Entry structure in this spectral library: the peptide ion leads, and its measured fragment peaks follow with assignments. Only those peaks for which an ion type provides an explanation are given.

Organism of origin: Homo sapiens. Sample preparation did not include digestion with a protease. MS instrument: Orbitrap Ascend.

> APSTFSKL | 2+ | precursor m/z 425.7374
<peaks>
132.1021   0.11 y1
141.1023   0.26 a2
169.0973   0.16 b2
260.1968   0.18 y2
347.2288   0.15 y3
494.2952   0.23 y4
595.3459   0.17 y5
682.3770   0.78 y6
779.4291   1.00 y7
</peaks>
Match confidence: 0.99